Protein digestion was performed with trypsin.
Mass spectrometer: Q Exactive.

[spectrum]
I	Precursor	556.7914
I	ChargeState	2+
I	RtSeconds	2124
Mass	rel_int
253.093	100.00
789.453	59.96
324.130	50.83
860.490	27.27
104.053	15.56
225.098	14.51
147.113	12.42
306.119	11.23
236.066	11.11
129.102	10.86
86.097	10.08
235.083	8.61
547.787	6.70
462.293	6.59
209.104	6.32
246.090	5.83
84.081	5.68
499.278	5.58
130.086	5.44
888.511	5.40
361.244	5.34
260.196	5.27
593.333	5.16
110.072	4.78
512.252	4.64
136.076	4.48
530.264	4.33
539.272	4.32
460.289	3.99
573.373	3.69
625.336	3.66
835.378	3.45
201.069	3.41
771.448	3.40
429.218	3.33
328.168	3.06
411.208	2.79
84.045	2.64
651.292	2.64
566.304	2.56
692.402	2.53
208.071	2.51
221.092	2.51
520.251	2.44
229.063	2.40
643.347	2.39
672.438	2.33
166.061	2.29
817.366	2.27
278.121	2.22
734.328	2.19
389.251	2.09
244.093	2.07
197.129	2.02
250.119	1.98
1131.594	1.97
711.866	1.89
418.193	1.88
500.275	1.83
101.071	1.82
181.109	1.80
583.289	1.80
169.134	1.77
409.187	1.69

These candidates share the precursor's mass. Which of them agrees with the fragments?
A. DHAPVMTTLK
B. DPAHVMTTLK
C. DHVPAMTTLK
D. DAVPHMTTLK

Candidate A: DHAPVMTTLK. Compare the matched b and y ions: 13 for A, 9 for B, 10 for C and 8 for D.

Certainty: very strong
Fragment ions:
Imm-K-NH3 84.081
Imm-L/I 86.097
Imm-M 104.053
Imm-H 110.072
y1-H2O 129.102
y1-NH3 130.086
y1 147.113
int. PV-CO 169.134
int. HA-CO 181.109
int. PV 197.129
int. HA 209.104
a2 225.098
b2-H2O 235.083
b2 253.093
y2 260.196
b3-H2O 306.119
b3 324.130
int. PVM 328.168
y3 361.244
b8-H2O^2 418.193
int. PVMT 429.218
y4 462.293
y9^2 499.278
b5 520.251
int. PVMTT 530.264
parent-H2O^2 547.787
y5 593.333
int. PVMTTL 643.347
b6 651.292
y6 692.402
b7-H2O 734.328
y7-H2O 771.448
y7 789.453
b8-H2O 835.378
y8 860.490